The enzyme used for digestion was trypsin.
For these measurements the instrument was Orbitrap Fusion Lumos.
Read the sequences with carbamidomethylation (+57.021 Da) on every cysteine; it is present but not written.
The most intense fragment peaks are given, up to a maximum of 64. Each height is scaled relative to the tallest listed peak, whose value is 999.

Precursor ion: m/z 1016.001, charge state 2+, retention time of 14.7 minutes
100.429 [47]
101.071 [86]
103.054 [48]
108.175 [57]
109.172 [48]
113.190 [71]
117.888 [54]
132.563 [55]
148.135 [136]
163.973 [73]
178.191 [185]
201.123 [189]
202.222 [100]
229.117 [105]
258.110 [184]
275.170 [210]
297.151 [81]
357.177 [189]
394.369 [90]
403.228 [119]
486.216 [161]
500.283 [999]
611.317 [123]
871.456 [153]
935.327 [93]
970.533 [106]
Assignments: 275.17 = y3+ +AGK, 403.23 = y5+ +GA, 500.28 = y6+ +P, 871.46 = y9+ +LEE, 970.53 = y10+ +V, 229.12 = b2+ +DL, 357.18 = b3+ +Q, 486.22 = b4+ +E, 611.32 = y7-H2O+, 201.12 = a2+, 258.11 = internal-QE, 101.07 = imm(Q)
Putative peptide: DLQEIM[Oxidation]DSLVLEEPGAAGK
Match confidence: fairly confident, 90%
Modified residues: oxidation on M6; Formula: C86H143N21O33S; Theoretical neutral mass: 2029.9878 Da; Matched intensity: 70%; Bond coverage: 8 of 18; Precursor neutral mass: 2029.987 Da